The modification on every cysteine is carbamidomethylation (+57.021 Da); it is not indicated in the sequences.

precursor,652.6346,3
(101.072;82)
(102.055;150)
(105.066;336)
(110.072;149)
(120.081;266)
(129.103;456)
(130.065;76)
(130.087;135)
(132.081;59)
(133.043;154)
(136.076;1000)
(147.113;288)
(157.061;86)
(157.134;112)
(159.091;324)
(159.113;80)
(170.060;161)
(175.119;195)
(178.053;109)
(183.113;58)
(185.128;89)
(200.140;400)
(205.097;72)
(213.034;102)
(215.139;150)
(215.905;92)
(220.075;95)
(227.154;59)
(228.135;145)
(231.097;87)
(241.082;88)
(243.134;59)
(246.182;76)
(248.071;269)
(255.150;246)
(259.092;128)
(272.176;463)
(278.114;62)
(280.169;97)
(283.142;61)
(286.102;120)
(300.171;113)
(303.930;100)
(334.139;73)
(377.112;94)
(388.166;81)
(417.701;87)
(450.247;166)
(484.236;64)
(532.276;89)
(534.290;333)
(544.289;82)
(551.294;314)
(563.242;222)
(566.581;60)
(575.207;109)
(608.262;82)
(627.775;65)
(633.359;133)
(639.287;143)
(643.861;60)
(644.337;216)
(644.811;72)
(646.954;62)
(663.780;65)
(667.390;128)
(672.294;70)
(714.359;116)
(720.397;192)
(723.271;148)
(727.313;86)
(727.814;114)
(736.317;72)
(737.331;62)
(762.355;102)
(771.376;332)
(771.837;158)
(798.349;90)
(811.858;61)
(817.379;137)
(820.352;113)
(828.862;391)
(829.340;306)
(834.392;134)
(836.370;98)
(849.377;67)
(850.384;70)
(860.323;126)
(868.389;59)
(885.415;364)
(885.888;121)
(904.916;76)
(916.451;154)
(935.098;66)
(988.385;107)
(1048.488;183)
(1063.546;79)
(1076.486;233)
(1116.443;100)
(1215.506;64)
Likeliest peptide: WLNAQQVQQHCPMCR 0.99
Formula: C81H126N28O23S3; Explained intensity: 26%; Backbone bonds with an ion: 12 of 14; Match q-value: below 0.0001; Taxon: Mus musculus; Order not shown by the fragments: P12-C14
Fragment assignments:
- 101.07: imm Q
- 110.07: imm H
- 133.04: imm C(cam)
- 159.09: imm W
- 175.12: y1
- 272.18: a2
- 300.17: b2
- 563.24: y4
- 608.26: y9++
- 646.95: parent-NH3+++
- 663.78: y10-NH3++
- 672.29: y10++
- 723.27: y5
- 727.81: y11-NH3++
- 736.32: y11++
- 737.33: b12-NH3++
- 771.84: y12++
- 820.35: y13-NH3++
- 828.86: y13++
- 860.32: y6
- 885.42: y14++
- 988.39: y7
- 1116.44: y8
- 1215.51: y9

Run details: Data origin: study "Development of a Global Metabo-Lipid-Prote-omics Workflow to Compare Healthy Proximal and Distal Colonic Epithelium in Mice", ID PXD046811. The sample was obtained from Mus musculus. Sample conditions: genotype: wild type; health: healthy. Digestion enzyme: trypsin. Precursors were fragmented using HCD; instrument: Q Exactive HF-X.